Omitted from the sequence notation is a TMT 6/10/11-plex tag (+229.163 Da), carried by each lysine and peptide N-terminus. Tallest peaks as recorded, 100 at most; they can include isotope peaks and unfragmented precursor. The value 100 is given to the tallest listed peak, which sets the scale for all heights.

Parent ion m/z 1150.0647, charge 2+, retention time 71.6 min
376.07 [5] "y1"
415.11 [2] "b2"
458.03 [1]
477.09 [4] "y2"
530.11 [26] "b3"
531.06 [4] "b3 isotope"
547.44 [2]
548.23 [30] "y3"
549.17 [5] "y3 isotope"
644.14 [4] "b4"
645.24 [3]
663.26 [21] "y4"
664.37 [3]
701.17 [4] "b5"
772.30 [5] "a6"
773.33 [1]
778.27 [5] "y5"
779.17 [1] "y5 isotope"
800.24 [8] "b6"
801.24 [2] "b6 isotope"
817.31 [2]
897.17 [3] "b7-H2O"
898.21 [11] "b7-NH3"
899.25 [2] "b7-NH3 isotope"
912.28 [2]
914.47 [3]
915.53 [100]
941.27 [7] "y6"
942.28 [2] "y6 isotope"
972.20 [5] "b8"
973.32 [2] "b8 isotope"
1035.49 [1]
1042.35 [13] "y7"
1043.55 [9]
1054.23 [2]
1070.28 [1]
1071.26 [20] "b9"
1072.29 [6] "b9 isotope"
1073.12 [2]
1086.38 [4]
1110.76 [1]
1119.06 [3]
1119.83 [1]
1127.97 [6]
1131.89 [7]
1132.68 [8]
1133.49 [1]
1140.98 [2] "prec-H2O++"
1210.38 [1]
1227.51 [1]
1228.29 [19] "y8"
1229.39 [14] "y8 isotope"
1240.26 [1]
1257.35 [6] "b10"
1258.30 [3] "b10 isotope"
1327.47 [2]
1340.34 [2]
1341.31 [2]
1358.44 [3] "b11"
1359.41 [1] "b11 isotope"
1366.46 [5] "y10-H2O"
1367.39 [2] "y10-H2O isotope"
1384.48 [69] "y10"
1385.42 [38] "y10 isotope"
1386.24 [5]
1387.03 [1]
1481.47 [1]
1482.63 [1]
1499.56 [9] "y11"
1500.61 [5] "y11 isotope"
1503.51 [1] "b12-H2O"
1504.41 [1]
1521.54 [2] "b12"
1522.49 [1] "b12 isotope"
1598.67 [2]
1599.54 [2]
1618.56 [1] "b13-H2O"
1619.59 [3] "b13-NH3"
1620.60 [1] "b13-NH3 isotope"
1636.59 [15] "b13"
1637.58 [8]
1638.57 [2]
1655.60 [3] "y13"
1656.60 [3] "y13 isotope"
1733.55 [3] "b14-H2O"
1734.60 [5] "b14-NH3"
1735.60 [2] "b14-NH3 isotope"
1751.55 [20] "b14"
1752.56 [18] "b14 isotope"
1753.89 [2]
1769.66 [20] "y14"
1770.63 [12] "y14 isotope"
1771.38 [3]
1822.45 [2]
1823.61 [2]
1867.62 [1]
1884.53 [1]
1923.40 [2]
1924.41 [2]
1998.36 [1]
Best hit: ANDNGVDGVWTYDDATK (confident)
Error: -0.9 ppm | Cleavages seen: 15 of 16 | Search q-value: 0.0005 | Source protein: Immunoglobulin G-binding protein G (spg, P06654) | Location: 330-346 | Species: Streptococcus sp. | Observed mass: 2298.115 Da | Peptide ends: one end was not made by the enzyme | Order taken from the database: A1-N2

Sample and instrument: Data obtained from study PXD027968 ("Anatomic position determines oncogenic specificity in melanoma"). This sample is of Homo sapiens origin. Experimental condition: strain: WM3918; material: melanoma cells; genotype: CRKL overexpression; extract: anti-V5 immunoprecipitation; multiplexed groups: V5-tagged CRKL bait (6 replicates) and untagged CRKL control (5 replicates). The protease used was trypsin. Acquired on Orbitrap Fusion Lumos with CID. Low-resolution MS/MS; allow 0.5 m/z on fragment masses.